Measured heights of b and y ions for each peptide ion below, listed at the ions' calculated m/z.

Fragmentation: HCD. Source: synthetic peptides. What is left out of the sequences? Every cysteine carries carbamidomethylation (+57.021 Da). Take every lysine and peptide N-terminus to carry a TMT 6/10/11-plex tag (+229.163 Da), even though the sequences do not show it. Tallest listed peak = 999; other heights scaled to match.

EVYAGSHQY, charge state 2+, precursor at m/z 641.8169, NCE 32
* 182.081;50 [y1]
* 310.140;160 [y2]
* 359.213;160 [b1]
* 447.199;160 [y3]
* 458.281;190 [b2]
* 487.251;559 [b7^2]
* 534.231;30 [y4]
* 551.280;949 [b8^2]
* 591.252;40 [y5]
* 621.345;240 [b3]
* 662.289;40 [y6]
* 692.382;220 [b4]
* 749.403;390 [b5]
* 825.353;20 [y7]
* 836.435;999 [b6]
* 924.421;10 [y8]
* 973.494;220 [b7]

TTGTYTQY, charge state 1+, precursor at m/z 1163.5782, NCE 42
* 182.081;60 [y1]
* 331.218;999 [b1]
* 432.266;569 [b2]
* 489.287;929 [b3]
* 590.335;869 [b4]
* 753.398;230 [b5]
* 854.446;60 [b6]

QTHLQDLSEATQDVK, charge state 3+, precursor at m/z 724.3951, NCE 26
* 298.671;140 [b3^2]
* 355.213;100 [b4^2]
* 358.229;30 [b1]
* 376.276;270 [y1]
* 410.242;10 [y5^2]
* 419.243;230 [b5^2]
* 459.276;40 [b2]
* 475.344;290 [y2]
* 476.756;999 [b6^2]
* 533.298;250 [b7^2]
* 576.814;160 [b8^2]
* 590.371;270 [y3]
* 596.335;210 [b3]
* 641.335;190 [b9^2]
* 667.854;30 [y10^2]
* 676.854;140 [b10^2]
* 709.419;130 [b4]
* 718.430;190 [y4]
* 727.378;20 [b11^2]

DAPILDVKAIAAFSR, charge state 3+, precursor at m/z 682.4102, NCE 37
* 175.119;170 [y1]
* 262.151;30 [y2]
* 345.197;270 [b1]
* 409.219;20 [y3]
* 416.234;260 [b2]
* 480.257;40 [y4]
* 513.287;30 [b3]
* 546.840;50 [y8^2]
* 551.294;60 [y5]
* 596.374;999 [y9^2]
* 626.371;110 [b4]
* 653.888;60 [y10^2]
* 655.908;140 [b8^2]
* 664.378;50 [y6]
* 691.426;150 [b9^2]
* 710.430;40 [y11^2]
* 735.415;60 [y7]
* 739.455;40 [b5]
* 747.968;70 [b10^2]
* 766.972;10 [y12^2]
* 783.487;70 [b11^2]
* 815.498;130 [y13^2]
* 819.006;80 [b12^2]
* 851.017;130 [y14^2]
* 854.482;230 [b6]
* 892.540;30 [b13^2]
* 936.056;50 [b14^2]
* 953.551;10 [b7]
* 1092.673;10 [y8]

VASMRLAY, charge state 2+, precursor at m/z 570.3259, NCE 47
* 182.081;240 [y1]
* 253.118;100 [y2]
* 329.239;410 [b1]
* 387.728;190 [b5^2]
* 400.276;400 [b2]
* 487.308;999 [b3]
* 522.303;60 [y4]
* 618.348;250 [b4]
* 653.344;50 [y5]
* 774.449;40 [b5]
* 811.413;180 [y7]

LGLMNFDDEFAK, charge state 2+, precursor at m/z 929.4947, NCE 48
* 343.254;559 [b1]
* 376.276;310 [y1]
* 400.276;999 [b2]
* 447.313;150 [y2]
* 513.360;390 [b3]
* 594.381;50 [y3]
* 644.400;90 [b4]
* 723.424;40 [y4]
* 758.443;80 [b5]
* 838.451;20 [y5]
* 1020.539;20 [b7]
* 1135.566;40 [b8]

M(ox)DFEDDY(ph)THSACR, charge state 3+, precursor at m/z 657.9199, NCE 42
* 175.119;280 [y1]
* 315.642;270 [y5^2]
* 335.150;120 [y2]
* 366.166;60 [y6^2]
* 377.206;50 [b1]
* 406.187;290 [y3]
* 487.681;50 [y7^2]
* 492.233;190 [b2]
* 493.219;999 [y4]
* 545.195;50 [y8^2]
* 602.708;20 [y9^2]
* 630.278;460 [y5]
* 639.301;80 [b3]
* 731.325;220 [y6]
* 768.344;20 [b4]
* 883.370;30 [b5]
* 974.355;40 [y7]
* 998.397;90 [b6]
* 1089.382;40 [y8]
* 1204.409;40 [y9]

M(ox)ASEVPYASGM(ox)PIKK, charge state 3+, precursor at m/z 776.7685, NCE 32
* 367.270;100 [y2^2]
* 376.276;230 [y1]
* 377.206;170 [b1]
* 448.243;80 [b2]
* 472.339;919 [y4^2]
* 535.275;70 [b3]
* 545.857;110 [y5^2]
* 574.367;180 [y6^2]
* 617.883;190 [y7^2]
* 653.402;90 [y8^2]
* 664.317;310 [b4]
* 763.386;999 [b5]
* 783.460;549 [y10^2]
* 832.994;140 [y11^2]
* 846.618;80 [y3]
* 897.515;70 [y12^2]
* 941.031;130 [y13^2]
* 943.670;759 [y4]
* 976.550;180 [y14^2]
* 1094.539;100 [b8]
* 1147.727;40 [y6]
* 1181.571;50 [b9]
* 1234.759;100 [y7]
* 1238.592;80 [b10]
* 1385.628;90 [b11]
* 1565.913;90 [y10]

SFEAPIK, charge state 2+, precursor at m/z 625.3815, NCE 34
* 317.202;300 [b1]
* 376.276;460 [y1]
* 464.271;160 [b2]
* 489.360;40 [y2]
* 586.413;999 [y3]
* 593.313;759 [b3]
* 657.450;509 [y4]
* 664.350;669 [b4]
* 761.403;80 [b5]
* 786.492;180 [y5]
* 874.487;170 [b6]
* 933.561;200 [y6]

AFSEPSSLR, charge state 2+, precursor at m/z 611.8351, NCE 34
* 175.119;719 [y1]
* 288.203;80 [y2]
* 301.207;430 [b1]
* 375.235;50 [y3]
* 448.276;200 [b2]
* 462.267;10 [y4]
* 535.308;190 [b3]
* 559.320;999 [y5]
* 664.350;969 [b4]
* 688.362;50 [y6]
* 761.403;30 [b5]
* 775.394;120 [y7]
* 848.435;80 [b6]
* 922.463;190 [y8]
* 935.467;170 [b7]
* 1048.551;80 [b8]

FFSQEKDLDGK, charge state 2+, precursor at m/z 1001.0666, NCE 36
* 376.276;80 [y1]
* 377.239;250 [b1]
* 433.297;999 [y2]
* 524.307;140 [b2]
* 548.324;90 [y3]
* 567.350;80 [y6^2]
* 611.339;90 [b3]
* 613.353;20 [b6^2]
* 631.871;30 [y7^2]
* 661.408;310 [y4]
* 670.866;140 [b7^2]
* 695.901;20 [y8^2]
* 727.408;20 [b8^2]
* 739.398;130 [b4]
* 776.435;120 [y5]
* 784.922;310 [b9^2]
* 812.951;110 [y10^2]
* 813.432;60 [b10^2]
* 868.440;130 [b5]
* 1133.693;100 [y6]
* 1225.698;80 [b6]
* 1262.736;70 [y7]
* 1340.725;320 [b7]
* 1390.794;30 [y8]
* 1453.809;40 [b8]
* 1477.826;80 [y9]
* 1568.836;390 [b9]
* 1624.895;80 [y10]
* 1625.858;50 [b10]